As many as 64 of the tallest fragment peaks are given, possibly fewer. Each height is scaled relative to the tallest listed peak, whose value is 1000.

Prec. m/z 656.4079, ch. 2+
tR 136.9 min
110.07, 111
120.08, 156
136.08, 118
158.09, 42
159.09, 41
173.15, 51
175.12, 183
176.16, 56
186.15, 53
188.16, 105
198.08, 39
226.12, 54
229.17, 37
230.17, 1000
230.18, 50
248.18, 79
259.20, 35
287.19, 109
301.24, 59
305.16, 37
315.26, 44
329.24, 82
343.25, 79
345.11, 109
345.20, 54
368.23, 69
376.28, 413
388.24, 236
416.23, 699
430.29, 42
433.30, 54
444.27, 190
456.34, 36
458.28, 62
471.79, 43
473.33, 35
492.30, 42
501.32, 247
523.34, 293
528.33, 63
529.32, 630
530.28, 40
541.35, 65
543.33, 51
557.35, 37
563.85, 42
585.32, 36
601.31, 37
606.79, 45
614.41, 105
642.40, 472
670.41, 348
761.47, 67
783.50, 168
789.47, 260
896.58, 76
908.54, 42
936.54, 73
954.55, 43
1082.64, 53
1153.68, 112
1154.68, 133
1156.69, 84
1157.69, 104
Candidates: {"(tmt)-GEIIFFK(tmt)": "strong", "(tmt)-GEILFFK(tmt)": "very weak"}
The sequence fits with Ile and with Leu.
PTMs: a TMT 6/10/11-plex tag on the N-terminus and a TMT 6/10/11-plex tag on K7
Formula: C59[13C]8H104N10[15N]2O14
Mass error: +0.6 ppm
Share of listed intensity explained: 64%
Cleavages seen: 6 of 6
Measured neutral mass: 1310.801 Da
Residues the ladder does not order: none
Fragment annotation, taking the likeliest candidate:
376.28 y1 +K(tmt)
523.34 y2 +F
670.41 y3 +F
783.50 y4 +I
896.58 y5 +I
287.19 b1 +(tmt)-G
416.23 b2 +E
529.32 b3 +I
642.40 b4 +I
789.47 b5 +F
936.54 b6 +F
259.20 a1
388.24 a2
501.32 a3
614.41 a4
761.47 a5
908.54 a6
120.08 immonium F
230.17 tag ion

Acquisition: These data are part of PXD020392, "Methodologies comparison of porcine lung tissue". This one is from Sus scrofa domesticus. Recorded for this sample: material: lung tissue; tmt mix: control and hydrogen sulfide inhalation lung samples; fraction: fraction 4. The proteins had been digested by trypsin. Setup: Orbitrap Fusion Lumos, HCD.